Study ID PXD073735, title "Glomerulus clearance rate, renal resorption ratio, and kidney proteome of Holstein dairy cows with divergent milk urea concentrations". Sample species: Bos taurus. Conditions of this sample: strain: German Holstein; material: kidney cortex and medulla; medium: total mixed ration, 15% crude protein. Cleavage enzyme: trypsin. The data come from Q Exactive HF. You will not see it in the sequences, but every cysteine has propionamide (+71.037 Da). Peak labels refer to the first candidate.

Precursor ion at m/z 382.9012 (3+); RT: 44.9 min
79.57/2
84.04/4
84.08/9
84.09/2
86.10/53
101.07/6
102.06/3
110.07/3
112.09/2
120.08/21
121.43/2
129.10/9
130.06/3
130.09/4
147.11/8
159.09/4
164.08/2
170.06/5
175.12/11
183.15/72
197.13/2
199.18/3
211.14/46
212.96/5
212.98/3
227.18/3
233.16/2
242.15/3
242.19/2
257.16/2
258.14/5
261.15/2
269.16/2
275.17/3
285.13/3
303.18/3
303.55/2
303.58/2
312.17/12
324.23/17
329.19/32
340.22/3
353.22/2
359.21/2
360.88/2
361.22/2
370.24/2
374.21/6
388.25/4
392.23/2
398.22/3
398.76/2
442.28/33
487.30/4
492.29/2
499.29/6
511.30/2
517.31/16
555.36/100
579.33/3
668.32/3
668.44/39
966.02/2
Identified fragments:
147.11: y1
275.17: y2
388.25: y3
242.19: b2
370.24: b3
517.31: b4
129.10: y1-H2O
130.09: y1-NH3
257.16: y2-H2O
258.14: y2-NH3
499.29: y4-H2O
353.22: b3-NH3
84.04: imm. E-H2O
84.08: imm. K-NH3
86.10: imm. L/I
101.07: imm. Q
102.06: imm. E
120.08: imm. F
Sequence: KLQFLELQK
Estimated confidence: 99%
PTMs: none
Formula: C54H91N13O14
Monoisotopic mass: 1145.6808 Da
Cleavages seen: 6 of 8
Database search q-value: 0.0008
Residues whose order the peaks leave open: K1-L2, L5-E6
Probable second peptide in the scan: FHILM(+15.99)LAQR, 3+, precursor 382.21. Ions: y1 175.12, b2 285.13, y2 303.18, y3 374.21, b3 398.22, y4 487.30, b4 511.30